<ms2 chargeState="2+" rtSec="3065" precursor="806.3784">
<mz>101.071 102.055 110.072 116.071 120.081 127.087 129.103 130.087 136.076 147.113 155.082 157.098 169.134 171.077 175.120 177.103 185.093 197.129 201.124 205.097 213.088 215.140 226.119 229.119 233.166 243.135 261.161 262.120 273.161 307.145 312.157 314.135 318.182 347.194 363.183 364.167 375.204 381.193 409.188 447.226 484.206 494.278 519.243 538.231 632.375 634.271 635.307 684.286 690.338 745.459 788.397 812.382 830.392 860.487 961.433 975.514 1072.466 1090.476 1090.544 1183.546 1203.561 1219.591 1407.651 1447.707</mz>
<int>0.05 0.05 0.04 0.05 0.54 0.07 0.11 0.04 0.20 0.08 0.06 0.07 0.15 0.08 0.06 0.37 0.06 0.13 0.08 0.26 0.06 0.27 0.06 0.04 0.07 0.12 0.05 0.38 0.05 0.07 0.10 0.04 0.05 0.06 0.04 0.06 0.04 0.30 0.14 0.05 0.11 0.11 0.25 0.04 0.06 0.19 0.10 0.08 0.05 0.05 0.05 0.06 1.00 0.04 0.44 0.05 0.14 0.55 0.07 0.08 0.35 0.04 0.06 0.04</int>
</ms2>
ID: GFGFIEMPVN[Deamidated]GDAEK, probability 99%
Mods: deamidation on N10 | Elemental formula: C72H106N16O24S | Monoisotopic mass: 1610.7287 Da | Error: +8.4 ppm | Intensity explained: 75% | Cleavages seen: 10 of 14 | Measured neutral mass: 1610.742 Da
Fragment annotation:
imm(E)	102.06
imm(F)	120.08
y1-H2O	129.10
y1-NH3	130.09
y1	147.11
PV-CO internal	169.13
a2	177.10
PV internal	197.13
b2	205.10
IE-CO internal	215.14
FI-CO internal	233.17
IE internal	243.14
FI internal	261.16
b3	262.12
PVN[Deamidated] internal	312.16
GFI internal	318.18
y3	347.19
a4	381.19
b4	409.19
GFIE internal	447.23
PVN[Deamidated]GD internal	484.21
y5	519.24
y6	634.27
y8-H2O	812.38
y8	830.39
y9	961.43
y10-H2O	1072.47
y10	1090.48
y11	1203.56
y13	1407.65

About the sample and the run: enzyme=trypsin. MS2 spectra: HCD, acquired on Orbitrap Exploris 480.